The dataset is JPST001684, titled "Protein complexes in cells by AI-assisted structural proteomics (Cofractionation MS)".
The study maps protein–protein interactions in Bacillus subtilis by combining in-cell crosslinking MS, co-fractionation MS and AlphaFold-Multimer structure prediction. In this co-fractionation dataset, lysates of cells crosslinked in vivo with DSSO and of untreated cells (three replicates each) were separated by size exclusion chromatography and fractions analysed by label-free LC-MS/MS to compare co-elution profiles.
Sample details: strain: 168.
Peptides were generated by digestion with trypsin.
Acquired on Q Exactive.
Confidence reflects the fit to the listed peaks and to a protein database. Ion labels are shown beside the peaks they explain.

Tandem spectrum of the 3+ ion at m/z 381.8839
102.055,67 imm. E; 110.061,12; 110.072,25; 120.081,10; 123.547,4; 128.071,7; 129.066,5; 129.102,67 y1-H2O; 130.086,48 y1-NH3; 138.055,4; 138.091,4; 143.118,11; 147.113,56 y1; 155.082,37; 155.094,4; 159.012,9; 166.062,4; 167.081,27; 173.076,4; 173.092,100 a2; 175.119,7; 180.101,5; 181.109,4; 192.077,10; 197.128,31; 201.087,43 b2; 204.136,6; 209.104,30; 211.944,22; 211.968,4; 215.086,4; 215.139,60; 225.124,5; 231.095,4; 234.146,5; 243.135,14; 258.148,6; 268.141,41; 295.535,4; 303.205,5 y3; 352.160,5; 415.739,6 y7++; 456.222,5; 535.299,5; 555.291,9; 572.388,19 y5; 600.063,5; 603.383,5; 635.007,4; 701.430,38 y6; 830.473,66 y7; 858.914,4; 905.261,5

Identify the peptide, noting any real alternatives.
AEIEEIRGVK
Assignment confidence: high